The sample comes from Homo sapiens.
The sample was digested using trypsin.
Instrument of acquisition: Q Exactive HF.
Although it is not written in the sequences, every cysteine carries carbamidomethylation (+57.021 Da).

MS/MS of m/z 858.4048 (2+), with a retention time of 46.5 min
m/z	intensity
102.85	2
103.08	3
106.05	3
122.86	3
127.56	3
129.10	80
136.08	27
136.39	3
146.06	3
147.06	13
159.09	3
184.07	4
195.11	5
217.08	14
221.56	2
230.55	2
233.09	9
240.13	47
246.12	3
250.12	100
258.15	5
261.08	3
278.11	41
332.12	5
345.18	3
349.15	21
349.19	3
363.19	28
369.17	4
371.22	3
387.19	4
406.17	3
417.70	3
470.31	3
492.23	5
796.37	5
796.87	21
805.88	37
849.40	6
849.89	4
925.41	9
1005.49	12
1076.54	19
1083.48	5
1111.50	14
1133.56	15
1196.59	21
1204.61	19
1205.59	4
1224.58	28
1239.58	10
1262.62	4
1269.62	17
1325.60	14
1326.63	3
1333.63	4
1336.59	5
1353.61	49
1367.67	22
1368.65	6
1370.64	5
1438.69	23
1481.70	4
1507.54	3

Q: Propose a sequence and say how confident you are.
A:
1. NYAGAYREWLEKES [0.99]

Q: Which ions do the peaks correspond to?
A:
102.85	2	unassigned
103.08	3	unassigned
106.05	3	y1
122.86	3	unassigned
127.56	3	unassigned
129.10	80	unassigned
136.08	27	imm. Y
136.39	3	unassigned
146.06	3	unassigned
147.06	13	unassigned
159.09	3	imm. W
184.07	4	unassigned
195.11	5	unassigned
217.08	14	y2-H2O
221.56	2	unassigned
230.55	2	unassigned
233.09	9	unassigned
240.13	47	internal-EK-H2O
246.12	3	unassigned
250.12	100	a2
258.15	5	internal-EK
261.08	3	b2-NH3
278.11	41	b2
332.12	5	b3-NH3
345.18	3	y3-H2O
349.15	21	b3
349.19	3	unassigned
363.19	28	y3
369.17	4	internal-EKE-H2O
371.22	3	unassigned
387.19	4	internal-EKE
406.17	3	b4
417.70	3	unassigned
470.31	3	unassigned
492.23	5	y4
796.37	5	b7
796.87	21	b13-H2O++
805.88	37	b13++
849.40	6	parent-H2O++
849.89	4	parent-NH3++
925.41	9	b8
1005.49	12	unassigned
1076.54	19	y8
1083.48	5	unassigned
1111.50	14	b9
1133.56	15	unassigned
1196.59	21	unassigned
1204.61	19	unassigned
1205.59	4	unassigned
1224.58	28	b10
1239.58	10	y9
1262.62	4	unassigned
1269.62	17	unassigned
1325.60	14	unassigned
1326.63	3	unassigned
1333.63	4	unassigned
1336.59	5	b11-NH3
1353.61	49	b11
1367.67	22	y11
1368.65	6	unassigned
1370.64	5	unassigned
1438.69	23	y12
1481.70	4	b12
1507.54	3	unassigned